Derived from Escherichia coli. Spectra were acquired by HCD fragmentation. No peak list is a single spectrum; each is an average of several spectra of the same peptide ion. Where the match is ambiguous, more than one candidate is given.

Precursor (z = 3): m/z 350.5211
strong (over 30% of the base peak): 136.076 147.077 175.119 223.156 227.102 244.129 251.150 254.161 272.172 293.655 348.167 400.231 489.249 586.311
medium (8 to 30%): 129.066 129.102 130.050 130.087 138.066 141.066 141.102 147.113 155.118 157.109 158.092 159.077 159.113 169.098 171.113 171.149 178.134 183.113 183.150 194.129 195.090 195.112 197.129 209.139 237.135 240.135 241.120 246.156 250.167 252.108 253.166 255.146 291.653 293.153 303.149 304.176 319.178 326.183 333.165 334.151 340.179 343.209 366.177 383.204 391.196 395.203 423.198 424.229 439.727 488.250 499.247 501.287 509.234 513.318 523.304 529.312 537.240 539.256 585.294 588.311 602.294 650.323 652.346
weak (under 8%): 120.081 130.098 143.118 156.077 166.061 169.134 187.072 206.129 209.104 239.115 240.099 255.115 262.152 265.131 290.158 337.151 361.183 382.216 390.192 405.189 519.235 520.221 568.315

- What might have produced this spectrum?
  1. HLDGNIRPQ, 0.99

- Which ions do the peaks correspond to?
  y1-H2O at 129.066 | y1-NH3 at 130.050 | y1 at 147.077 | a2 at 223.156 | y2-NH3 at 227.102 | y2 at 244.129 | b2 at 251.150 | b3-H2O at 348.167 | b3 at 366.177 | y3-H2O at 382.216 | y3-NH3 at 383.204 | b7-NH3(2+) at 395.203 | y3 at 400.231 | b4-H2O at 405.189 | b4 at 423.198 | y4 at 513.318 | b5-H2O at 519.235 | b5 at 537.240 | b6 at 650.323

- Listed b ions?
  b2, b3, b4, b5 and b6.

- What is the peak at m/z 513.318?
  m/z 513.318 = y4; the last 4 residues (IRPQ), charge 1+.